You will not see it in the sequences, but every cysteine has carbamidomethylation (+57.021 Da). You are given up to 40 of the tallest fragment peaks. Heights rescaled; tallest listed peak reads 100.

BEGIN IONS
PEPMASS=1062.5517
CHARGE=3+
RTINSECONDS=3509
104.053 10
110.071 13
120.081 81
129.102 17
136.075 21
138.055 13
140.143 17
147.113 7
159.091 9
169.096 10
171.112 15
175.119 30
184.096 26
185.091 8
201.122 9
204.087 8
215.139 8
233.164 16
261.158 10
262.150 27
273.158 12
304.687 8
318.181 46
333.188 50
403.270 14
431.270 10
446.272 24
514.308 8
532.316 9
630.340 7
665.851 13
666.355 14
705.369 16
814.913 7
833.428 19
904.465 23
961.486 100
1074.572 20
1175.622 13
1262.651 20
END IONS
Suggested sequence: VAFITGGGTGLGK[Succinyl]AMTTFLSTLGAQCVIASR
Match confidence: confident
Runners-up: n/a
Formula: C139H229N37O44S2
Calculated mass: 3184.6261 Da
Precursor mass error: +2.3 ppm
Explained intensity: 74%
Cleavages seen: 16 of 30
Organism: Mus musculus
Measured neutral mass: 3184.633 Da
Residues the ladder does not order: V1-A2, I4-T5, G6-K13, M15-L19, C26-V27
Explained peaks:
M immonium 104.053
F immonium 120.081
b2 171.112
y1 175.119
internal LS 201.122
internal IT 215.139
internal FI-CO 233.164
internal FI 261.158
y2 262.150
b3 318.181
y3 333.188
y4 446.272
b5 532.316
b13++ 630.340
b14++ 665.851
b14++ M+1 666.355
y6 705.369
y7 833.428
y8 904.465
y9 961.486
y10 1074.572
y11 1175.622
y12 1262.651

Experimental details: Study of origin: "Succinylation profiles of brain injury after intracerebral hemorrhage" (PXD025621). This one is from Mus musculus. Sample details: strain: C57BL/6; material: brain tissue; treatment: sham (saline injection); time: 3 days after surgery; extract: succinyllysine-enriched peptides. Peptides were produced with trypsin as the protease. Setup: Q Exactive HF, HCD.